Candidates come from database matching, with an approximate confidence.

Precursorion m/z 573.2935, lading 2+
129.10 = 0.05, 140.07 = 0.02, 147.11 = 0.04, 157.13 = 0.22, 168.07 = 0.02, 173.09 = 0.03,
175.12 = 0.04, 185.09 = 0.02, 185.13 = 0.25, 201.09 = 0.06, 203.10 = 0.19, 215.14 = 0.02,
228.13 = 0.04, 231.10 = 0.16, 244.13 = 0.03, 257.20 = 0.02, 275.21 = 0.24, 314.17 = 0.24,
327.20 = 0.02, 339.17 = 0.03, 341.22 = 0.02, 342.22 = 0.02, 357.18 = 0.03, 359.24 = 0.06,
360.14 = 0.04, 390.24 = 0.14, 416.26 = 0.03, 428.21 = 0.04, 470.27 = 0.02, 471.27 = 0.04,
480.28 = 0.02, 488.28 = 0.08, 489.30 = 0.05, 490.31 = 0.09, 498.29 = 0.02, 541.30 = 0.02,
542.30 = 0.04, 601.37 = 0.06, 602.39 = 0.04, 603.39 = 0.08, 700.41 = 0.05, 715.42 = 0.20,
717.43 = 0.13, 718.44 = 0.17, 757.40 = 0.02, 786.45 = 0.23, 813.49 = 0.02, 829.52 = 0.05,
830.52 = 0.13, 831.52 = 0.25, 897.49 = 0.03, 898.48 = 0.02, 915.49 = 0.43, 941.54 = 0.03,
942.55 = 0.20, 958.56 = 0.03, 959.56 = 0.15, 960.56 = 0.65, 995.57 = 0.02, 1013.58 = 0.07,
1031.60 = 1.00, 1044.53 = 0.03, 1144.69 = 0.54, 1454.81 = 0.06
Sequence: TEEANLEALR (confidence 0.99)
Modified residues: none
Bonds covered: 8 of 9
Species: Trichoplusia ni
Residues the ladder does not order: A8-L9
Peak identities:
175.12,y1
359.24,y3
488.28,y4
601.37,y5
715.42,y6
786.45,y7
915.49,y8
1044.53,y9
231.10,b2
360.14,b3
203.10,a2
314.17,internal-LEA
339.17,internal-NLE-H2O
357.18,internal-NLE

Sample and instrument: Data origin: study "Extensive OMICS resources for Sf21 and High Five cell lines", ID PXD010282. The study's record names Spodoptera frugiperda and Trichoplusia ni. Protease for the digest: trypsin. Fragment m/z values are singly charged equivalents where a charge could be assigned, and as recorded otherwise.